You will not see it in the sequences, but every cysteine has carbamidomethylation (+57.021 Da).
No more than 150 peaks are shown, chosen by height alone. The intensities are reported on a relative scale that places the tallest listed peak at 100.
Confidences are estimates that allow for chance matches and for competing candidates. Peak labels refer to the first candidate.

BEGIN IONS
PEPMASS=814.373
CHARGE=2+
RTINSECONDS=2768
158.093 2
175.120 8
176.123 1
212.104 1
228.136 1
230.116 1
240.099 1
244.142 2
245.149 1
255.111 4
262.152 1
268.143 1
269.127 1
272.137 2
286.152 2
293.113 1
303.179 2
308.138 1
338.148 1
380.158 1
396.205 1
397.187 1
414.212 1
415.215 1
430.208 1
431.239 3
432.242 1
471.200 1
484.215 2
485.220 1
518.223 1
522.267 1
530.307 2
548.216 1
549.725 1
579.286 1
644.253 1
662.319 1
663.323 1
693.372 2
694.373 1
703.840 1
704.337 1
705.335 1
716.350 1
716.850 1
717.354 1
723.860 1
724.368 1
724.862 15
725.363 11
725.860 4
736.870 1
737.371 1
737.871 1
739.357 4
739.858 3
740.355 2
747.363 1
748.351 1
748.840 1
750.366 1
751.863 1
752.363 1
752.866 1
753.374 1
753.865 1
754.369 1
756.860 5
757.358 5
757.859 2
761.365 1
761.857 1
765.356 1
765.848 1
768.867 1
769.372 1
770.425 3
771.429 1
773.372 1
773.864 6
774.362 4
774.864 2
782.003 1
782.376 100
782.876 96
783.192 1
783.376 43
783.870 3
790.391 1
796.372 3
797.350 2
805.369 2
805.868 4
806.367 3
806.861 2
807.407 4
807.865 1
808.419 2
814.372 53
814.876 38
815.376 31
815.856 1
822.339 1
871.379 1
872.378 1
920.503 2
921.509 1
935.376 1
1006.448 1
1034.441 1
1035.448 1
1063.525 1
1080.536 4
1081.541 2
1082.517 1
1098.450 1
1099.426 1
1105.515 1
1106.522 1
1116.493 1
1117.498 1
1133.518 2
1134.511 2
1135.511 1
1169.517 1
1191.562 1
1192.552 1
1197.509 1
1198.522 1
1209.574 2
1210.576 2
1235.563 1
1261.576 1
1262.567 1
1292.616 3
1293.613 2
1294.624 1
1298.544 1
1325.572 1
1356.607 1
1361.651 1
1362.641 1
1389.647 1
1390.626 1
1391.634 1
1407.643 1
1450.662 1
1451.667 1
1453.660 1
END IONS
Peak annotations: y1 175.120, y2 303.179, y3 431.239, y4 530.307, y5 693.372, y7 920.503, y8 1080.536, y9 1209.574, y10 1356.607, y11++ 756.860, b2 272.137, b4 548.216, b7 935.376, b8 1098.450, b8++ 549.725, b9 1197.509, b10 1325.572, y1-NH3 158.093, y2-NH3 286.152, y3-NH3 414.212, y6-NH3 790.391, y9-H2O 1191.562, y10-CH4SO 1292.616, y11-CH4SO++ 724.862, y11-NH3++ 748.351, b2-NH3 255.111, b4-CH4SO 484.215, b5-CH4SO 644.253, b7-CH4SO 871.379, b8-CH4SO 1034.441, b9-CH4SO 1133.518, b10-CH4SO 1261.576, a2 244.142, a9 1169.517, precursor-CH4SO++ 782.376, precursor-H2O++ 805.369, precursor-NH3++ 805.868, precursor++ 814.372, y1 M+1 176.123, y3-NH3 M+1 415.215, y3 M+1 432.242, b4-CH4SO M+1 485.220, y5 M+1 694.373, y11-CH4SO++ M+1 725.363, y11-CH4SO++ M+2 725.860, y11++ M+1 757.358, y11++ M+2 757.859, precursor-CH4SO++ M+1 782.876, precursor-CH4SO++ M+2 783.376, precursor-NH3++ M+1 806.367, precursor++ M+1 814.876, precursor++ M+2 815.376, b7-CH4SO M+1 872.378, y7 M+1 921.509, b8-CH4SO M+1 1035.448, y8 M+1 1081.541, b9 M+1 1198.522, y9 M+1 1210.576, y10-CH4SO M+1 1293.613, y10-CH4SO M+2 1294.624
Possible identities:
1. DRM(+15.99)ECLNYVQQR 99%
PTMs: oxidation on M3; Elemental formula: C65H106N22O23S2; Theoretical neutral mass: 1626.7243 Da; Matched intensity: 83%; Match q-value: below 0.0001; Organism: Bombyx mori; Precursor neutral mass: 1626.731 Da; Order taken from the database: L6-N7

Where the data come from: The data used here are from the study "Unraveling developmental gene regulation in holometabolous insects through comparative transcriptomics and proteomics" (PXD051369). The sample analysed here came from Bombyx mori. Recorded for this sample: material: whole animal; time: egg, freshly laid (white); stage: egg. Protease used: trypsin. Peptides were fragmented with HCD and the spectra were recorded on Orbitrap Exploris 480.